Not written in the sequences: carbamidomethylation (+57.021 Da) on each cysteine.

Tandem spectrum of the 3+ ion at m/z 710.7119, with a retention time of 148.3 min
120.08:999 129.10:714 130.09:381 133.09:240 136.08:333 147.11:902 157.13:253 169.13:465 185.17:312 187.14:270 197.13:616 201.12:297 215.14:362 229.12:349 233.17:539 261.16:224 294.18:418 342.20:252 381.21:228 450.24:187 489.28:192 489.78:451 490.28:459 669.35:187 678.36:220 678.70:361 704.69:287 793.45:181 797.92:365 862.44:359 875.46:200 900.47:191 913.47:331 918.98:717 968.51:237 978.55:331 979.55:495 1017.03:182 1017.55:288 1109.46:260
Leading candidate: PPVIEGLSPTVYRNPESFK
Chance of being right: 0.99
PTMs: none | Calculated mass: 2129.1157 Da | Matched intensity: 49% | Bond coverage: 9 of 18 | From protein: HIG1 domain family member 2A, mitochondrial (HIGD2A, Q9BW72) | Organism: Homo sapiens | Neutral mass: 2129.114 Da | Order not shown by the fragments: G6-S8, P9-E16
What each peak is:
* 120.08 = immonium F
* 147.11 = y1
* 918.98 = b17^2
* 129.10 = y1-H2O
* 294.18 = b3
* 130.09 = y1-NH3
* 797.92 = y14^2
* 678.70 = y18^3 iso1
* 862.44 = y15^2
* 136.08 = immonium Y
* 342.20 = internal VIE
* 968.51 = y17^2
* 381.21 = y3
* 678.36 = y18^3
* 875.46 = b16^2
* 669.35 = y11^2
* 1017.03 = y18^2
* 793.45 = b8

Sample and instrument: The sample was obtained from Homo sapiens. Conditions of this sample: method: Q Exactive, LC-MS/MS. Digestion of the proteins employed trypsin. Which fragmentation method? HCD.